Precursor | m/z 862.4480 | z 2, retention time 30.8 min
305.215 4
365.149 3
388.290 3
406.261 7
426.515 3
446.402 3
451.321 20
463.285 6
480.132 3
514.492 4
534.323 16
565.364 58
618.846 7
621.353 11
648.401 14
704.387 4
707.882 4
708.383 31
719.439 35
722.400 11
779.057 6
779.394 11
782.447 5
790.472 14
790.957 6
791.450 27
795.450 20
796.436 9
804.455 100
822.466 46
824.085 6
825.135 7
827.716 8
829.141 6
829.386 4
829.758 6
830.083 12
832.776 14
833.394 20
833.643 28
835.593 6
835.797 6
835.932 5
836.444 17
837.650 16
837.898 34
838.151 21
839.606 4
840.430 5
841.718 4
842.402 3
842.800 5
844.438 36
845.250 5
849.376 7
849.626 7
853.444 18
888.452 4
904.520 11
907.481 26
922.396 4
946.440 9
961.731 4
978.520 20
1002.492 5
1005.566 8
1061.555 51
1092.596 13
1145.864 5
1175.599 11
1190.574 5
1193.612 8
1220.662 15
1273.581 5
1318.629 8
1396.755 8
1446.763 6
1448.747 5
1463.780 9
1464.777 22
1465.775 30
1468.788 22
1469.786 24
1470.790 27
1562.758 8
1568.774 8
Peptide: [+304.2071]-TGASTNAAT[+79.9663]NK[+304.2071] (0.99)
Modifications: a TMTpro tag on the N-terminus, phosphorylation on T9 and a TMTpro tag on K11
Molecular formula: C56[13C]14H121N16[15N]4O27P
Calculated mass: 1722.8799 Da
Mass error: +0.9 ppm
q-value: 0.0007
Protein match: Knob-associated histidine-rich protein (PF3D7_0202000, Q9TY99)
Residues: 521-531
Taxon: Plasmodium falciparum
Order not shown by the fragments: none
Ion assignments: y1 at 451.321, y2 at 565.364, y5 at 888.452, y6 at 1002.492, y8 at 1190.574, y10 at 1318.629, b1 at 406.261, b2 at 463.285, b3 at 534.323, b4 at 621.353, b5 at 722.400, b6 at 836.444, b7 at 907.481, b8 at 978.520, b10 at 1273.581, y3-H3PO4 at 648.401, y4-H3PO4 at 719.439, y5-H3PO4 at 790.472, y6-H3PO4 at 904.520, y7-H3PO4 at 1005.566, y8-H3PO4 at 1092.596, y10-H3PO4 at 1220.662, b5-H2O at 704.387, b9-H3PO4 at 1061.555, b10-H3PO4 at 1175.599, p-H2O^2+ at 853.444, cleaved tag at 305.215

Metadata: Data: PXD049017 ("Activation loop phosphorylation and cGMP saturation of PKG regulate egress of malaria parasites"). The sample was prepared from Plasmodium falciparum 3D7. enzyme=trypsin. Run on Orbitrap Eclipse, fragmented with CID.